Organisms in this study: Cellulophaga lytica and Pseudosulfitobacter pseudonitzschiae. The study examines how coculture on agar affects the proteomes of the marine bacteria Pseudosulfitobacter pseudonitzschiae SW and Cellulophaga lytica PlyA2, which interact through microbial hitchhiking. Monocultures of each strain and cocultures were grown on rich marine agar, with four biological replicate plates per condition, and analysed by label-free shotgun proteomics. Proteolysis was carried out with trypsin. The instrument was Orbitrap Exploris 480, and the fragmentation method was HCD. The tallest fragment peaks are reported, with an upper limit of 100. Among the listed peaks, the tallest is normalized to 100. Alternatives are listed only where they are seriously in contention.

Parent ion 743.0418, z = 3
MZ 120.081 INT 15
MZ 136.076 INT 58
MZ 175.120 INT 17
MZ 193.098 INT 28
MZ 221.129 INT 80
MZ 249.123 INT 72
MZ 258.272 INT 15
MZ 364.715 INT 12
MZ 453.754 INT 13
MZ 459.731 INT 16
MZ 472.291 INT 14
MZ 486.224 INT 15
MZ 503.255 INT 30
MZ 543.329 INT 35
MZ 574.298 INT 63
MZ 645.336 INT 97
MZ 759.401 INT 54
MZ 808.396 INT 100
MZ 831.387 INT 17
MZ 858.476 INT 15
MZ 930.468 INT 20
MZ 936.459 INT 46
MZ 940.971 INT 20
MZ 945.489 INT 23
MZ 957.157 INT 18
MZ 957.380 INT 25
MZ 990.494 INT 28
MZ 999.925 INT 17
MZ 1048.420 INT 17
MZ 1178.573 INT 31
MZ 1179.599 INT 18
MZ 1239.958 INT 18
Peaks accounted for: {"immonium F": 120.08, "immonium Y": 136.08, "y1": 175.12, "a2": 221.13, "b2": 249.12, "y8-H2O^2+": 459.73, "y4-NH3": 486.22, "y4": 503.26, "y5": 574.30, "y6": 645.34, "y7": 808.40, "y8": 936.46, "b10": 1178.57}
Peptide call: TFVMDKVLEDLQYAADNVR
Chance of being right: 90%
Modifications: none
Molecular formula: C98H155N25O32S
Explained intensity: 61%
Organism: Cellulophaga lytica
Measured neutral mass: 2226.104 Da
Order not shown by the fragments: T1-F2, V3-D10, D16-V18